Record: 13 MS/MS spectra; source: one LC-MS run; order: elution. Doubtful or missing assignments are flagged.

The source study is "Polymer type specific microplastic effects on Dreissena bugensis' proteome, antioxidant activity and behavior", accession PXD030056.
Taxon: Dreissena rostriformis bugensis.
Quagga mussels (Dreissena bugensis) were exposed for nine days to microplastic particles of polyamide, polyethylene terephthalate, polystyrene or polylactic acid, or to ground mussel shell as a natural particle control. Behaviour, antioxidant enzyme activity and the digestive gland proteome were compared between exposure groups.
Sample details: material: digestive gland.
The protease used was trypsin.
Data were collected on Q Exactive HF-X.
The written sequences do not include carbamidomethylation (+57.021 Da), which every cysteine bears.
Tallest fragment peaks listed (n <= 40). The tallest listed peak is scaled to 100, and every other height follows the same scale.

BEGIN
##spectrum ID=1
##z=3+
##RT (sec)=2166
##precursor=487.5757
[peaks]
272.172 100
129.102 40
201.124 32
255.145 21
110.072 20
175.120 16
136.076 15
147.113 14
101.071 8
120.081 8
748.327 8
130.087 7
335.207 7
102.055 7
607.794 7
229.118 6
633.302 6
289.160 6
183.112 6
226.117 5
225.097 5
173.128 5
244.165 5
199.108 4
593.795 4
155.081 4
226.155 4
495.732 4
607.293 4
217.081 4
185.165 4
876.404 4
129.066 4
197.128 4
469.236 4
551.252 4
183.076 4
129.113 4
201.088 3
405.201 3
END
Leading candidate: DIQLNKDSQENR selected as M+1
Assignment confidence: confident, 99%
Next best: none
Share of listed intensity explained: 27%
Cleavages seen: 7 of 11
Protein: Uncharacterized protein (DPMN_145837, A0A9D4F7H9)
Residues: 106-117
Order taken from the database: D1-I2, Q3-L4, S8-E10
Assigned peaks: {"imm. Q": 101.071, "imm. E": 102.055, "imm. R": 129.113, "y1": 175.120, "a2": 201.124, "b2": 229.118, "y2": 289.160, "y8 2+": 495.732, "y10-H2O 2+": 607.293, "y10-NH3 2+": 607.794, "y5": 633.302, "y6": 748.327, "y7": 876.404}

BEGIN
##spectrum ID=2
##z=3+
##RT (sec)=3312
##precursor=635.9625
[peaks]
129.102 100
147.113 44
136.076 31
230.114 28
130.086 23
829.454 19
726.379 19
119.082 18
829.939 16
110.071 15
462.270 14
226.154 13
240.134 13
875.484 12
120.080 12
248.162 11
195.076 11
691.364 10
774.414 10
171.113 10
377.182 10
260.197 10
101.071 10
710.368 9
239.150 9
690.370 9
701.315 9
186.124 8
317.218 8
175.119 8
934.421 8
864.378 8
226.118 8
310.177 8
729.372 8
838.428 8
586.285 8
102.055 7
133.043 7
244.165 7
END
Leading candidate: KPTDVEDKEYN[+0.9840]EFYK
Assignment confidence: probable, 90%
Next best: none
Share of listed intensity explained: 44%
Cleavages seen: 6 of 14
Protein: Histidine kinase/HSP90-like ATPase domain-containing protein (DPMN_005153, A0A9D4MS56)
Residues: 348-362
Order taken from the database: K1-P2, T3-E9, E12-F13
Assigned peaks: {"imm. E": 102.055, "imm. F": 120.080, "y1-H2O": 129.102, "y1-NH3": 130.086, "imm. Y": 136.076, "y1": 147.113, "b2": 226.154, "y2": 310.177, "y4": 586.285, "y5": 701.315, "y6": 864.378}

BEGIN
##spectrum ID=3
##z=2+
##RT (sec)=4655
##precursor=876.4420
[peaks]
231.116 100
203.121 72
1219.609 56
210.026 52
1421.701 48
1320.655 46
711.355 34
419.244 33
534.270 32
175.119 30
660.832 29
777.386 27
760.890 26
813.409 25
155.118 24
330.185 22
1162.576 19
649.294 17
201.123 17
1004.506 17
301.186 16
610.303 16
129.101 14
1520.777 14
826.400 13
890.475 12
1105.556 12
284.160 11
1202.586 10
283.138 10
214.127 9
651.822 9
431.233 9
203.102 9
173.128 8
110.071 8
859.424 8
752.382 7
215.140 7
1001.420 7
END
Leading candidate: VMVTTGGTNLKDDIMR selected as M+1
Assignment confidence: confident, 99%
Next best: none
Share of listed intensity explained: 79%
Cleavages seen: 14 of 15
Protein: RNA helicase (DPMN_150876, A0A9D4J6E5)
Residues: 151-166
Order taken from the database: I14-M15
Assigned peaks: {"int. VT-CO": 173.128, "y1": 175.119, "int. VT": 201.123, "int. TT": 203.102, "a2": 203.121, "b2": 231.116, "b3": 330.185, "y3": 419.244, "b4": 431.233, "y4": 534.270, "y11 2+": 610.303, "y5": 649.294, "y12-H2O 2+": 651.822, "y12 2+": 660.832, "y13 2+": 711.355, "y14-NH3 2+": 752.382, "y14 2+": 760.890, "y6": 777.386, "y15 2+": 826.400, "y7": 890.475, "y8": 1004.506, "y9": 1105.556, "y10": 1162.576, "y11-NH3": 1202.586, "y11": 1219.609, "y12": 1320.655, "y13": 1421.701, "y14": 1520.777}

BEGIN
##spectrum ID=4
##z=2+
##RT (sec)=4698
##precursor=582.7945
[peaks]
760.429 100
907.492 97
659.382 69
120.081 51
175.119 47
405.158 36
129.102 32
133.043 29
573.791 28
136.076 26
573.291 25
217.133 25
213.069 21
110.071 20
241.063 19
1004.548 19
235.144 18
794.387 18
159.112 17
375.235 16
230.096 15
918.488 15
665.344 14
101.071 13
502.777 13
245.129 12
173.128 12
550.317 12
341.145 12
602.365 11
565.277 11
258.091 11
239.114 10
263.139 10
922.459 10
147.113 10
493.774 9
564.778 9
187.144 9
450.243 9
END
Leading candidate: unidentified

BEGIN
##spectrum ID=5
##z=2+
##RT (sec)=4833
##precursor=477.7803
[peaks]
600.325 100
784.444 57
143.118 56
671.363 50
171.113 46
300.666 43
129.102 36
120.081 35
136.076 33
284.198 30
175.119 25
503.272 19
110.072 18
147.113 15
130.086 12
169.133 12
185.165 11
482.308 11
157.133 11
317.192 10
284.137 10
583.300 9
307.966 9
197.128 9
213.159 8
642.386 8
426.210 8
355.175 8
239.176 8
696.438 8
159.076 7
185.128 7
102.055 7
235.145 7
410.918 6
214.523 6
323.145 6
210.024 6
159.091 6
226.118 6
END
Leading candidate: AVIAPWAAR
Assignment confidence: confident, 99%
Next best: none
Share of listed intensity explained: 66%
Cleavages seen: 6 of 8
Protein: Cytochrome P450 20A1 (DPMN_065810, A0A9D3YXV1)
Residues: 337-345
Order taken from the database: A1-V2
Assigned peaks: {"a2": 143.118, "int. IA-CO": 157.133, "imm. W": 159.091, "b2": 171.113, "y1": 175.119, "int. IA": 185.128, "int. VI-CO": 185.165, "int. VI": 213.159, "int. PW": 284.137, "b3": 284.198, "y5 2+": 300.666, "y3": 317.192, "int. APW": 355.175, "int. APWA": 426.210, "y4": 503.272, "y5-NH3": 583.300, "y5": 600.325, "y6": 671.363, "y7": 784.444}

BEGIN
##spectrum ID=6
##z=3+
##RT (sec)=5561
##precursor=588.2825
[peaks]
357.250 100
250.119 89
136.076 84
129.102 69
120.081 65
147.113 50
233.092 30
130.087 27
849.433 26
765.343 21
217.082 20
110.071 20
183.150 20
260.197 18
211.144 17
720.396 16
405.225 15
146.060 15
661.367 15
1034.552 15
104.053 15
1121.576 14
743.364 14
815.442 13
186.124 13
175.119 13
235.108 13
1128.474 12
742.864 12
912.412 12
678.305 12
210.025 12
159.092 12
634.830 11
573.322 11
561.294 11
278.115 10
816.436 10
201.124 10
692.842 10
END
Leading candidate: NYTDFSGKEFTDPLK selected as M+1
Assignment confidence: confident, 99%
Next best: none
Share of listed intensity explained: 74%
Cleavages seen: 10 of 14
Protein: Phytanoyl-CoA dioxygenase family protein (DPMN_108274, A0A9D4K8T4)
Residues: 261-275
Order taken from the database: N1-Y2, T3-D4, G7-K8, T11-D12
Assigned peaks: {"imm. F": 120.081, "y1-H2O": 129.102, "y1-NH3": 130.087, "imm. Y": 136.076, "y1": 147.113, "int. PL-CO": 183.150, "int. GK": 186.124, "int. PL": 211.144, "int. TD": 217.082, "int. FS": 235.108, "a2": 250.119, "y2": 260.197, "b2": 278.115, "y3": 357.250, "y10 2+": 561.294, "y5": 573.322, "y11 2+": 634.830, "y6": 720.396, "y13 2+": 742.864, "y13 2+ M+1": 743.364, "y7": 849.433, "y9": 1034.552, "y10": 1121.576}

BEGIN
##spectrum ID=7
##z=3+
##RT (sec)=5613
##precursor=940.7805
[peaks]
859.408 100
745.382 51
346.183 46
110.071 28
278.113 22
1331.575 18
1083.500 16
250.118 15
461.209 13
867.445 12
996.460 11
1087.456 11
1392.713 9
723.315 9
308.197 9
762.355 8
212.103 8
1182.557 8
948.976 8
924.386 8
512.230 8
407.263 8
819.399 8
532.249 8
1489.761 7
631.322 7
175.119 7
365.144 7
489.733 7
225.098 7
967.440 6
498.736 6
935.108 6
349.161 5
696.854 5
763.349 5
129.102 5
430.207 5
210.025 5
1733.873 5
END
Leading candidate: no confident match

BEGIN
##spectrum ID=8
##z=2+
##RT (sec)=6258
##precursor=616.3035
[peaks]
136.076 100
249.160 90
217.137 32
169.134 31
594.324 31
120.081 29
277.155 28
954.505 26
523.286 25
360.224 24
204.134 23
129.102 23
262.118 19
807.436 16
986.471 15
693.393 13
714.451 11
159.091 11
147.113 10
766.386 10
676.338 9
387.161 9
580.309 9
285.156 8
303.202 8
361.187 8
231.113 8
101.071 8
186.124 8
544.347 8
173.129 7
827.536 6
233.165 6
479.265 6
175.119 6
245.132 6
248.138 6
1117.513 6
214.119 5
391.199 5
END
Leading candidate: IMGYWTNFAK selected as M+1
Assignment confidence: probable, 95%
Next best: none
Share of listed intensity explained: 36%
Cleavages seen: 6 of 9
Order taken from the database: G3-Y4, N7-A9
Assigned peaks: {"imm. F": 120.081, "y1-H2O": 129.102, "imm. Y": 136.076, "y1": 147.113, "imm. W": 159.091, "a2": 217.137, "b2": 245.132, "y4": 479.265, "y5": 580.309, "y6": 766.386, "y8": 986.471, "y9": 1117.513}

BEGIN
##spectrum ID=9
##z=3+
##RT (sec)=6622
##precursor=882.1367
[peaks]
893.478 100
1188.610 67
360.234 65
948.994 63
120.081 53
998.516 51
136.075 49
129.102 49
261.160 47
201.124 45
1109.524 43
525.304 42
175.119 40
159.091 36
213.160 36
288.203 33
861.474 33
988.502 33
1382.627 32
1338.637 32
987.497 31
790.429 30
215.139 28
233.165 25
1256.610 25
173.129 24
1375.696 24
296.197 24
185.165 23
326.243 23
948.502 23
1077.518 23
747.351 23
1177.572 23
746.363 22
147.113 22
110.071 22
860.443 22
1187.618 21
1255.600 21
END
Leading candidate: ISLTTDVQPLTVDVYHATTLDGKR selected as M+1
Assignment confidence: probable, 90%
Next best: none
Share of listed intensity explained: 44%
Cleavages seen: 7 of 23
Protein: Uncharacterized protein (DPMN_035209, A0A9D4RKT3)
Residues: 356-379
Order taken from the database: I1-S2, L3-Q8, P9-V12, D13-H16, T18-D21, G22-K23
Assigned peaks: {"imm. H": 110.071, "imm. Y": 136.075, "a2": 173.129, "y1": 175.119, "b2": 201.124, "int. LT": 215.139, "b3-H2O": 296.197, "y3": 360.234, "y7": 790.429, "y8": 861.474, "y16 2+": 893.478, "y17-H2O 2+": 948.502, "y17-NH3 2+": 948.994, "y18-NH3 2+": 998.516, "y12": 1375.696}

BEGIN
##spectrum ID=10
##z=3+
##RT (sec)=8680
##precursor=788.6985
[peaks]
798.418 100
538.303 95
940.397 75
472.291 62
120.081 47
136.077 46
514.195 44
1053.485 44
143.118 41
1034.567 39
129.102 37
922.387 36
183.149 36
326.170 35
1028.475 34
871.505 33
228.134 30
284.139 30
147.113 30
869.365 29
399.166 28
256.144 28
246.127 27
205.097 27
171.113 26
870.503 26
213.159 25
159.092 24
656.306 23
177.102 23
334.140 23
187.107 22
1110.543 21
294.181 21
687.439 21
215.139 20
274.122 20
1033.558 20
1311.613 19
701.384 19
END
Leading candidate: unassigned

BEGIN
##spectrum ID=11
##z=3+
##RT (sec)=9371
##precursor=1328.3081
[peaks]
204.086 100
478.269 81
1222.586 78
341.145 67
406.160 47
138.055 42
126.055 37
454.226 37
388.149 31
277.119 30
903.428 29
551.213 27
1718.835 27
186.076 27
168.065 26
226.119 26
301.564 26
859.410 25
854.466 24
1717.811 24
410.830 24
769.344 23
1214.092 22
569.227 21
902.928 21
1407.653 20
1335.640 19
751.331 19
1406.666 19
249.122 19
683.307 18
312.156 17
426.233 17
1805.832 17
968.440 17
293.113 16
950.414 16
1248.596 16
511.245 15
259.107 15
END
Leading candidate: EFEYLSQAQLDTIPQDISVSPVDASCAYFTKPFSK selected as M+1
Assignment confidence: probable, 90%
Next best: none
Share of listed intensity explained: 68%
Cleavages seen: 13 of 34
Order taken from the database: E1-F2, L5-S6, Q7-A8, Q9-I13, P14-V19, P21-D23, C26-Y28, F29-K31, P32-K35
Assigned peaks: {"int. PQ": 226.119, "a2": 249.122, "b2-H2O": 259.107, "b2": 277.119, "int. EY": 293.113, "int. PVD": 312.156, "int. PQD": 341.145, "b3-H2O": 388.149, "b3": 406.160, "int. IPQD": 454.226, "y4": 478.269, "b4-H2O": 551.213, "b4": 569.227, "b6-H2O": 751.331, "b6": 769.344, "y7": 854.466, "y15 2+": 859.410, "y16 2+": 902.928, "y16 2+ M+1": 903.428, "b8-H2O": 950.414, "b8": 968.440, "y22-NH3 2+": 1214.092, "y22 2+": 1222.586, "y10": 1248.596, "y11": 1335.640, "y12": 1406.666, "b12-H2O": 1407.653, "y15": 1717.811}

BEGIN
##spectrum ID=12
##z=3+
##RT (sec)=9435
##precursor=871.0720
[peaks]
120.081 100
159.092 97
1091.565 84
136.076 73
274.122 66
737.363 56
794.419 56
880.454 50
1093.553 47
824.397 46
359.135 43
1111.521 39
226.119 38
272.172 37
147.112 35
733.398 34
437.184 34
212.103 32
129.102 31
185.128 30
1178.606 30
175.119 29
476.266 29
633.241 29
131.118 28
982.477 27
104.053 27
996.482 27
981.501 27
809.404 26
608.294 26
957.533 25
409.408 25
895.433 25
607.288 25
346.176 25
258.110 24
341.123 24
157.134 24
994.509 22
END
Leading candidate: GDWTPCN[+0.9840]NFPITNPNFTVMNLR selected as M+2
Assignment confidence: unlikely, 35%
Next best: GDWTPCNN[+0.9840]FPITNPNFTVMNLR selected as M+2 (unlikely, 25%); GDWTPCNNFPITNPNFTVMNLR selected as M+3 (unlikely, 15%); GDWTPCNNFPITN[+0.9840]PNFTVMNLR selected as M+2 (unlikely, 15%)
A deamidated peptide is hard to tell from a heavier isotope of the unmodified one.
Protein: non-specific serine/threonine protein kinase (DPMN_000993, A0A9D4MKL8)
Residues: 1545-1566
Assigned peaks under the best match: {"imm. M": 104.053, "imm. F": 120.081, "imm. W": 159.092, "y1": 175.119, "b3-H2O": 341.123, "b3": 359.135, "y6": 733.398, "y7": 880.454, "y8": 994.509, "y9": 1091.565}

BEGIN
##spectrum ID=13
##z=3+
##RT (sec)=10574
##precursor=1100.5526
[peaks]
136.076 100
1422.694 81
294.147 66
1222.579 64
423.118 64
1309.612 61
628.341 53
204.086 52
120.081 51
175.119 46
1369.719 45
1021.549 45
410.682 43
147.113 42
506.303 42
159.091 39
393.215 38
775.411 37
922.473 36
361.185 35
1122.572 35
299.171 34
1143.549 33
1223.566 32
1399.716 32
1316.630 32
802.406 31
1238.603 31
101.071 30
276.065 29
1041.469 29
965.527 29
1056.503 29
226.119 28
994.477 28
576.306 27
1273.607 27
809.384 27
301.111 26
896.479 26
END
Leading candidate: VAQFPHELVTYGGN[+0.9840]GQVFSNWAQFLLVM[+15.9949]K selected as M+2
Assignment confidence: possible, 60%
Next best: VAQFPHELVTYGGNGQVFSN[+0.9840]WAQFLLVM[+15.9949]K selected as M+2 (unlikely, 15%); another sequence or form (unlikely, 25%)
Assigned peaks under the best match: {"imm. Q": 101.071, "imm. F": 120.081, "imm. Y": 136.076, "y1": 147.113, "imm. W": 159.091, "y2": 294.147, "b3": 299.171, "int. N[+0.9840]GQ": 301.111, "y3": 393.215, "y4": 506.303, "b7": 809.384, "b8": 922.473, "b9": 1021.549, "b10": 1122.572, "b13": 1399.716}